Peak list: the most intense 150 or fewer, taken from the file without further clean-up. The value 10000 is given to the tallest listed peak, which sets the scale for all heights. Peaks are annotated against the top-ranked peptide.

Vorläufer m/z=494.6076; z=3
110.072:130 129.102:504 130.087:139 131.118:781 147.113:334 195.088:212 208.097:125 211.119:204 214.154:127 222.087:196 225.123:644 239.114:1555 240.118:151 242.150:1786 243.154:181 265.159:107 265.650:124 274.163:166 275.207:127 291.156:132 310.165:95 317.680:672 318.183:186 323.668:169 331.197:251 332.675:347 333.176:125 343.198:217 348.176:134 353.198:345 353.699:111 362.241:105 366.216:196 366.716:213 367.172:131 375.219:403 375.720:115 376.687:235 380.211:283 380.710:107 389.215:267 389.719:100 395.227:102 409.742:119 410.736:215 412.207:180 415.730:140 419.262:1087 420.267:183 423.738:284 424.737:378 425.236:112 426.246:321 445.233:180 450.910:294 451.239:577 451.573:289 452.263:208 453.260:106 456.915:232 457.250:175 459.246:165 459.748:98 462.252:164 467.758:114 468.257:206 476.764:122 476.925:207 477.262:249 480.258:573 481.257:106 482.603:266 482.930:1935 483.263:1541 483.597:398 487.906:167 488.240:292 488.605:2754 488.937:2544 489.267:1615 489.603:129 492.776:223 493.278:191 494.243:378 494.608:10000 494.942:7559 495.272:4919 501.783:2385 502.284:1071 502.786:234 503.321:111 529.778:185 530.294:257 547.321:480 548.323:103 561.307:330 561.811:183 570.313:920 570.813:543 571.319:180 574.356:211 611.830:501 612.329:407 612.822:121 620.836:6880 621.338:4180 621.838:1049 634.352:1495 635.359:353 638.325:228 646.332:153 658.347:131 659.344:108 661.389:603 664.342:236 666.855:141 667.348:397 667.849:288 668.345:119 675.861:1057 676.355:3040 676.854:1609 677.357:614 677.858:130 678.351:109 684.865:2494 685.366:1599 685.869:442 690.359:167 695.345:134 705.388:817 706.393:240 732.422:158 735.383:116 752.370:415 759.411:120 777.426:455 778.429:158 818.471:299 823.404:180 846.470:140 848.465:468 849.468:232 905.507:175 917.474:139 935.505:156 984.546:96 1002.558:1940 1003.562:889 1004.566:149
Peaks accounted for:
mz,ion
147.113,y1 +K
275.207,y2 +K
362.241,y3 +S
419.262,y4 +G
547.321,y5 +Q
274.163,y5(2+)
634.352,y6 +S
317.680,y6(2+)
705.388,y7 +A
353.198,y7(2+)
818.471,y8 +L
409.742,y8(2+)
905.507,y9 +S
453.260,y9(2+)
1002.558,y10 +P
501.783,y10(2+)
570.313,y11(2+) +H
620.836,y12(2+) +T
684.865,y13(2+) +Q
456.915,y13(3+)
242.150,b2 +LQ
343.198,b3 +T
480.258,b4 +H
664.342,b6 +PS
332.675,b6(2+)
777.426,b7 +L
389.215,b7(2+)
848.465,b8 +A
424.737,b8(2+)
129.102,y1-18
130.087,y1-17
530.294,y5-17
265.159,y5-18(2+)
265.650,y5-17(2+)
984.546,y10-18
492.776,y10-18(2+)
561.307,y11-18(2+)
611.830,y12-18(2+)
675.861,y13-18(2+)
676.355,y13-17(2+)
225.123,b2-17
646.332,b6-18
323.668,b6-18(2+)
759.411,b7-18
380.211,b7-18(2+)
415.730,b8-18(2+)
459.246,b9-18(2+)
214.154,a2
452.263,a4
488.605,precursor-18(3+)
494.608,precursor(3+)
211.119,internal-TH-28
239.114,internal-TH
367.172,internal-QTH
110.072,imm(H)
240.118,internal-TH 13C
243.154,b2 13C
318.183,y6(2+) 13C
333.176,b6(2+) 13C
353.699,y7(2+) 13C
380.710,b7-18(2+) 13C
389.719,b7(2+) 13C
420.267,y4 13C
425.236,b8(2+) 13C
457.250,y13(3+) 13C
459.748,b9-18(2+) 13C
481.257,b4 13C
488.937,precursor-18(3+) 13C
489.267,precursor-18(3+) 13C2
489.603,precursor-18(3+) 13C3
493.278,y10-18(2+) 13C
494.942,precursor(3+) 13C
495.272,precursor(3+) 13C2
502.284,y10(2+) 13C
502.786,y10(2+) 13C2
548.323,y5 13C
561.811,y11-18(2+) 13C
570.813,y11(2+) 13C
571.319,y11(2+) 13C2
612.329,y12-18(2+) 13C
621.338,y12(2+) 13C
621.838,y12(2+) 13C2
635.359,y6 13C
676.854,y13-17(2+) 13C
677.357,y13-17(2+) 13C2
677.858,y13-17(2+) 13C3
685.366,y13(2+) 13C
685.869,y13(2+) 13C2
706.393,y7 13C
778.429,b7 13C
849.468,b8 13C
1003.562,y10 13C
1004.566,y10 13C2
Hits:
1. LQTHPSLASQGSKK [confident]
Theoretical neutral mass: 1480.7998 Da
Error: +0.8 ppm
Bond coverage: 13 of 13
Observed mass: 1480.801 Da

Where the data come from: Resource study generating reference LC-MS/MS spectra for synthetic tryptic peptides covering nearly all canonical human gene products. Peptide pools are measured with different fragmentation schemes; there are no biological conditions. Experimental condition: run type: standard. Peptides were fragmented with HCD. These are synthetic peptides, not a digest.